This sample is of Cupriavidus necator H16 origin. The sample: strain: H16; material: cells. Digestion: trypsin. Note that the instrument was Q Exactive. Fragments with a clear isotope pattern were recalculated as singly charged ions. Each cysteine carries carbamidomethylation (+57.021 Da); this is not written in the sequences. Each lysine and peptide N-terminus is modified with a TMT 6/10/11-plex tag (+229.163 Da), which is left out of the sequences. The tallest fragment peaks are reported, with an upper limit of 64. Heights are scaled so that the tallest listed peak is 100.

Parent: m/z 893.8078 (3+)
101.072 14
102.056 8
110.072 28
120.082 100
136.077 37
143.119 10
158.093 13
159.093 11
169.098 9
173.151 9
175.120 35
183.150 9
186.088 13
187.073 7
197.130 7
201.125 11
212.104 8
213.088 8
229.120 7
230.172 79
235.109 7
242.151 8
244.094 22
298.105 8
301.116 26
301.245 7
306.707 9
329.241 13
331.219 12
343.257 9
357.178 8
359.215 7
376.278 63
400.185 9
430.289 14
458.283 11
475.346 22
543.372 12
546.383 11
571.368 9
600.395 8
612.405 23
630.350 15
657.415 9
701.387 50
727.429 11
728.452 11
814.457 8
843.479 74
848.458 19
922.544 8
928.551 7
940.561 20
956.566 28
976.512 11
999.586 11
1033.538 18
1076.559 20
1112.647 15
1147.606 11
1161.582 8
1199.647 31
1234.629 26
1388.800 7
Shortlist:
1) VTLGGADLQDFVSASFDDHVK 99%
Chemical formula: C114[13C]8H189N27[15N]2O38
Monoisotopic mass: 2678.3957 Da
Error: +2.2 ppm
Bonds covered: 16 of 20
Protein match: Siderophore-interacting protein (H16_B1184, Q0K1Z9)
Residues: 41-61
Neutral mass: 2678.402 Da
Stretches of unproven order: Q9-D10, F11-V12, S15-D17
Explained peaks:
101.072,imm(Q)
110.072,imm(H)
120.082,imm(F)
186.088,internal GGA
187.073,internal AD
201.125,internal DL-CO
229.120,internal DL
230.172,cleaved tag
235.109,internal SF
242.151,internal LQ
244.094,internal QD
301.116,internal GGAD
301.245,a1
306.707,y3++
329.241,b1
357.178,internal DLQ
376.278,y1
430.289,b2
475.346,y2
543.372,b3
600.395,b4
612.405,y3
657.415,b5
727.429,y4
728.452,b6
843.479,b7
956.566,b8
1076.559,y7
1147.606,y8
1199.647,b10
1234.629,y9